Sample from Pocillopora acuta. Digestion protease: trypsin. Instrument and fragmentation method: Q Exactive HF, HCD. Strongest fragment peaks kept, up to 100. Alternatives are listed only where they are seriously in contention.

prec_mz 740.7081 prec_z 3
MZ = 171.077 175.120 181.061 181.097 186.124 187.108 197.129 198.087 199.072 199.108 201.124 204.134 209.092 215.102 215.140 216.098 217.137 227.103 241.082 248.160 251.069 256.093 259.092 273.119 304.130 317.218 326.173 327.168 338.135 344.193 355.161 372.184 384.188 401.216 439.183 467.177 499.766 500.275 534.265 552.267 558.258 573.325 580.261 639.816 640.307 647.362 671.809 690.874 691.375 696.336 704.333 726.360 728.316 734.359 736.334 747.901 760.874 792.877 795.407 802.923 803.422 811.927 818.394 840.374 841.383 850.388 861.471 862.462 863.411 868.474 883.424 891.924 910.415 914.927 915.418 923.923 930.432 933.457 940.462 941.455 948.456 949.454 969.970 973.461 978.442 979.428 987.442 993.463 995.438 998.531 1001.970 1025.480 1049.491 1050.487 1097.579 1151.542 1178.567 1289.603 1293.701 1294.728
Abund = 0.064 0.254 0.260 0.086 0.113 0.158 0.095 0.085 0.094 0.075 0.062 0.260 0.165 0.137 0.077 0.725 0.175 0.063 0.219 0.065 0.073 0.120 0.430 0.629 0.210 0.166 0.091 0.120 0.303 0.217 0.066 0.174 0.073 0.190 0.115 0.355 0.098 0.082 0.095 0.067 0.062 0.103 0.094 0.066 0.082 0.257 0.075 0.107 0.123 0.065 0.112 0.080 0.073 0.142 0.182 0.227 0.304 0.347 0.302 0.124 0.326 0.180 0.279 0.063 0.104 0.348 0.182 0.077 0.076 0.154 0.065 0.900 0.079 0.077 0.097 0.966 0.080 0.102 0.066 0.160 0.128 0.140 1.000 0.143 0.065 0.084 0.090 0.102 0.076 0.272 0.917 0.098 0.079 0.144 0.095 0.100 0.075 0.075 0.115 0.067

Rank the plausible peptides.
EPEEIQNSPVVHTESGAVIGK
Reliability: 99%

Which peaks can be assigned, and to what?
186.12 [y2-18], 187.11 [y2-17], 198.09 [internal-SGA-18], 199.11 [a2], 204.13 [y2], 209.09 [b2-18], 216.10 [internal-SGA], 227.10 [b2], 317.22 [y3], 338.14 [b3-18], 467.18 [b4-18], 499.77 [y10^2], 580.26 [b5-18], 647.36 [y13^2], 671.81 [b12-17^2], 690.87 [y14^2], 691.38 [y14^2 M+1], 747.90 [y15^2], 802.92 [y16-18^2], 803.42 [y16-17^2], 811.93 [y16^2], 840.37 [b7], 861.47 [y9], 868.47 [y17^2], 998.53 [y10], 1097.58 [y11], 1293.70 [y13]

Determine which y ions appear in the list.
y2, y3, y9, y10, y11, y13, y14, y15, y16 and y17.

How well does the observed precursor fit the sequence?
Error -2.0 ppm vs. calculated m/z 740.7096.